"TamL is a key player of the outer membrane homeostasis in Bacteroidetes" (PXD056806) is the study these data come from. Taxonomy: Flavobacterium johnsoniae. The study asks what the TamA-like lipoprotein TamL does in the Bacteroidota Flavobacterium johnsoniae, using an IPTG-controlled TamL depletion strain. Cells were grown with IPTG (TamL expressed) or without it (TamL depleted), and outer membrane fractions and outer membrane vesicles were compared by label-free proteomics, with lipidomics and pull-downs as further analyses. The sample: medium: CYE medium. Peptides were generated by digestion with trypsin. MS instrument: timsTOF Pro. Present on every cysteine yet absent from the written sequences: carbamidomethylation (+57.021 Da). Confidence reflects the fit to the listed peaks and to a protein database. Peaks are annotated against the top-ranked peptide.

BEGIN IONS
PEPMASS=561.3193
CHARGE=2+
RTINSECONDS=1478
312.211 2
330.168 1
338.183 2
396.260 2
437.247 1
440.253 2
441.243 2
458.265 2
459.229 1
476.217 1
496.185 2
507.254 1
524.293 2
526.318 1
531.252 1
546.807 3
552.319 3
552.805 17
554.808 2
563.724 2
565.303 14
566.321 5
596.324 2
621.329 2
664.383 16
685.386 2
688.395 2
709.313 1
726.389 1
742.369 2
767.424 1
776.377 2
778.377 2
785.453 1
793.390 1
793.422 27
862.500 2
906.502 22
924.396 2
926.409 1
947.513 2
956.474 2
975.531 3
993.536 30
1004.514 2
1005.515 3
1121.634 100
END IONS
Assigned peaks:
mz,ion
338.18,y2 +YR
437.25,y3 +V
565.30,y4 +Q
664.38,y5 +V
793.42,y6 +E
906.50,y7 +I
993.54,y8 +S
458.27,b4
685.39,b6 +VQ
947.51,b8 +VY
975.53,y8-H2O
440.25,b4-H2O
441.24,b4-NH3
767.42,b7-NH3
552.32,precursor-H2O^2
552.81,precursor-NH3^2
1121.63,precursor
330.17,int(SIE)
Rank 1: KSIEVQVYR
ID confidence: 99%
PTMs: none | Formula: C50H84N14O15 | Monoisotopic mass: 1120.6241 Da | Error: -0.0 ppm | Share of listed intensity explained: 82% | Bond coverage: 8 of 8 | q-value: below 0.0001 | Species: Flavobacterium johnsoniae | Observed mass: 1120.624 Da